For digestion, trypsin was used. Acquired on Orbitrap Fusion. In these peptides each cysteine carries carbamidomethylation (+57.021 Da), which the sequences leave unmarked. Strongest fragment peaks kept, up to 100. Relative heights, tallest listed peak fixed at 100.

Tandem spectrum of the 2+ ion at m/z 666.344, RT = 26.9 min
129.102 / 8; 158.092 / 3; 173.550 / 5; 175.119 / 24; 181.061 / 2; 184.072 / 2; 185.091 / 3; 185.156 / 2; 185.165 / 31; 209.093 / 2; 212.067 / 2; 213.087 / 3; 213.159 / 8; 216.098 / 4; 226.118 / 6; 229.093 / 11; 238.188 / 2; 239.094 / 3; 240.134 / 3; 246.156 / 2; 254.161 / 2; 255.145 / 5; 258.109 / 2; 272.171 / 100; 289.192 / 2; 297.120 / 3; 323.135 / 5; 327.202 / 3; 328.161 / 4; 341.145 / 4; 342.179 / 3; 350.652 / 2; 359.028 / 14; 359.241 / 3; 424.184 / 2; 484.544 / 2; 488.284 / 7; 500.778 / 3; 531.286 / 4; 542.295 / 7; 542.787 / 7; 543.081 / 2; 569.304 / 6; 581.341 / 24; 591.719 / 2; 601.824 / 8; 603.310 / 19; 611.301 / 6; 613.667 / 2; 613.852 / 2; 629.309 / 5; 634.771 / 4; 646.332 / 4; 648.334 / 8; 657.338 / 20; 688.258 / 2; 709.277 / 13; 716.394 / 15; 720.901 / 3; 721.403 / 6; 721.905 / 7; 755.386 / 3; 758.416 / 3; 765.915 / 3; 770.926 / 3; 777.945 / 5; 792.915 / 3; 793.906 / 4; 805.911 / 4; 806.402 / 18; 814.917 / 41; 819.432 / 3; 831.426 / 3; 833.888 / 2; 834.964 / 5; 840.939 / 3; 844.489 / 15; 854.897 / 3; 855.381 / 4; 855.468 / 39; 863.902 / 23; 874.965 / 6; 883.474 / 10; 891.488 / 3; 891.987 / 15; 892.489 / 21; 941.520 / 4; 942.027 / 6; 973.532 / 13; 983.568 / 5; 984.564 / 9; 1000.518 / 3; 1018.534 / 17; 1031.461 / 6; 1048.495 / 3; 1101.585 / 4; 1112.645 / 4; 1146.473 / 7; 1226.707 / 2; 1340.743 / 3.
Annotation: 175.119 [y1 +R], 246.156 [y2 +A], 359.241 [y3 +I], 488.284 [y4 +E], 603.310 [y5 +D], 716.394 [y6 +I], 844.489 [y7 +K], 973.532 [y8 +E], 1101.585 [y9 +Q], 601.824 [y10^2 +T], 158.092 [y1-NH3], 542.295 [y9-H2O^2], 542.787 [y9-NH3^2], 213.087 [b2-H2O], 341.145 [b3-H2O], 657.338 [prec-H2O^2]
Candidate peptides:
1) ETQEKIDEIAR	99%
Calculated monoisotopic mass: 1330.6729 Da; Explained intensity: 19%; Residues whose order the peaks leave open: none